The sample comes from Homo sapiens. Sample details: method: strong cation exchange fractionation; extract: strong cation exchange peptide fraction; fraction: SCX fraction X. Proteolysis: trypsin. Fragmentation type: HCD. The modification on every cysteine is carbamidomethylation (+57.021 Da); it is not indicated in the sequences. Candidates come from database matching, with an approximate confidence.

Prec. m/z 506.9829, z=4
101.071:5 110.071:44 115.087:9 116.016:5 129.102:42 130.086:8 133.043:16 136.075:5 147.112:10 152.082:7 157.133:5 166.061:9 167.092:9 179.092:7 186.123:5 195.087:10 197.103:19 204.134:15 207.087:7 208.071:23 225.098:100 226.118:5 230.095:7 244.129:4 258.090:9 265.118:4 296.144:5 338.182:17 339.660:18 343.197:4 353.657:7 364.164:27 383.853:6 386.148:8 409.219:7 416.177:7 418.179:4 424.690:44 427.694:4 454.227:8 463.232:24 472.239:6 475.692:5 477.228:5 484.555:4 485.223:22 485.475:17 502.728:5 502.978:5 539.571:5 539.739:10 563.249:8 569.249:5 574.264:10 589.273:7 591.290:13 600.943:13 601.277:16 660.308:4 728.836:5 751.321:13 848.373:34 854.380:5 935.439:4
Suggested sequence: SHLACHEDKVPCQVCGK (99%)
Error: -0.1 ppm | Measured neutral mass: 2023.902 Da
Fragment annotation: 101.071 [imm Q] | 110.071 [imm H] | 129.102 [y1-18] | 130.086 [y1-17] | 133.043 [imm C(cam)] | 147.112 [y1] | 186.123 [y2-18] | 197.103 [a2] | 204.134 [y2] | 207.087 [b2-18] | 225.098 [b2] | 230.095 [internal-PC-28] | 244.129 [internal-DK] | 258.090 [internal-PC] | 338.182 [b3] | 343.197 [internal-DKV] | 353.657 [b6^2] | 364.164 [y3] | 386.148 [internal-PCQ] | 409.219 [b4] | 416.177 [y7-17^2] | 418.179 [b7^2] | 424.690 [y7^2] | 463.232 [y4] | 472.239 [internal-EDKV] | 475.692 [b8^2] | 485.223 [y16^4] | 485.475 [y16^4 iso1] | 502.728 [precursor-17^4] | 502.978 [precursor-17^4 iso1] | 539.571 [y13^3] | 539.739 [b9^2] | 563.249 [y14^3] | 569.249 [b5] | 574.264 [y5-17] | 589.273 [b10^2] | 591.290 [y5] | 600.943 [y15^3] | 601.277 [y15^3 iso1] | 660.308 [y11^2] | 728.836 [y12^2] | 751.321 [y6] | 848.373 [y7]